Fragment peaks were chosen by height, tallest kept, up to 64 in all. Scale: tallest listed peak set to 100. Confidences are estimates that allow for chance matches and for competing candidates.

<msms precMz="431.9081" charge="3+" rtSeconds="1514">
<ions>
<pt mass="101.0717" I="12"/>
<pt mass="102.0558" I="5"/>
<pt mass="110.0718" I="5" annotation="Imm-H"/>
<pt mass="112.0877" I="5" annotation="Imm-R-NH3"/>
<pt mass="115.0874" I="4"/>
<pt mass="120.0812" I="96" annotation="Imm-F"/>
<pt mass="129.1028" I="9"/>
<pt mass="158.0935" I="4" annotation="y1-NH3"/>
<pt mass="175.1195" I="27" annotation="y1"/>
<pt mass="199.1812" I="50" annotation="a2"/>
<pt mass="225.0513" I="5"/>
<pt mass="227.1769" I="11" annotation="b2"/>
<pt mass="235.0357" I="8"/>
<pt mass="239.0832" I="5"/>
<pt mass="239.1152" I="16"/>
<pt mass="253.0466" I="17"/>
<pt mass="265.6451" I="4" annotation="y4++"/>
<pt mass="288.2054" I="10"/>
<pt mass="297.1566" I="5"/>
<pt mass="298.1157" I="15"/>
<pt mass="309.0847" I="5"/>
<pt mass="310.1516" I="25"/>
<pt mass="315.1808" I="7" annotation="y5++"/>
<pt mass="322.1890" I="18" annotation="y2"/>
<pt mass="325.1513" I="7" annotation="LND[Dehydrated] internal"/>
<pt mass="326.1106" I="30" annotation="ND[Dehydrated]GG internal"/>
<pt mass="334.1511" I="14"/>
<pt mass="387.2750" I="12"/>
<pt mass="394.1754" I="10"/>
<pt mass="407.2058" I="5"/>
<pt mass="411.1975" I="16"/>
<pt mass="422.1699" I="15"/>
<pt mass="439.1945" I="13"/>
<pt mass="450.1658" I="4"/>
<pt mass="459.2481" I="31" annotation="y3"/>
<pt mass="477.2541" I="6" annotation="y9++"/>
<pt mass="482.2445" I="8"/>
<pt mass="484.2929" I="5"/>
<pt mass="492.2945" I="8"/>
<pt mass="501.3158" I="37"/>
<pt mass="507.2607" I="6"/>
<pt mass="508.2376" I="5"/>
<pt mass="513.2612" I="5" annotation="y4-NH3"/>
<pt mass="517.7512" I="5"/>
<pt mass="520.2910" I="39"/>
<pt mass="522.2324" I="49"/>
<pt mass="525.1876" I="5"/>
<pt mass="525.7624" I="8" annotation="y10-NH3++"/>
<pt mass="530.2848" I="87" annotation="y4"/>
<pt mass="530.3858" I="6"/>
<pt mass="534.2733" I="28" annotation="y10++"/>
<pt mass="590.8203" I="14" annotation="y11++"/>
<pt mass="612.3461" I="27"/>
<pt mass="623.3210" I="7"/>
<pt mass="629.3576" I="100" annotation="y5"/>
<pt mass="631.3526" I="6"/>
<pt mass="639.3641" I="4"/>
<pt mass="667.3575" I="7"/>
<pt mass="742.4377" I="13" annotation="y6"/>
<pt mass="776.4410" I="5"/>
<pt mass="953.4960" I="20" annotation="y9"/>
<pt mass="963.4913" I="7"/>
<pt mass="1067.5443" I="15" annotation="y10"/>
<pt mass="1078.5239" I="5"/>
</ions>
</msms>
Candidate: ILND[Dehydrated]GGLVAHFR
Reliability: 85%
Next best: something unlisted, probability 15%
Modified residues: dehydration on D4
Formula: C59H92N18O15
Precursor mass error: +2.7 ppm
Order not fixed by the main ion series: D4-G6

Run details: The sample is from Desulfofundulus sp. TPOSR. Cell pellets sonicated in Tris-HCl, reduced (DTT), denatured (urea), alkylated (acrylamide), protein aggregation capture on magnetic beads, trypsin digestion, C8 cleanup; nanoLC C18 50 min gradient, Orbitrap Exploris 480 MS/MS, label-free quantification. The sample: strain: TPOSR (DSM 110707); genome: GCF_011393055.1; material: cells; treatment: lactate (20 mM) as electron donor; time: mid-exponential phase. Proteolytic enzyme: trypsin. Instrument = Orbitrap Exploris 480; fragmentation = HCD.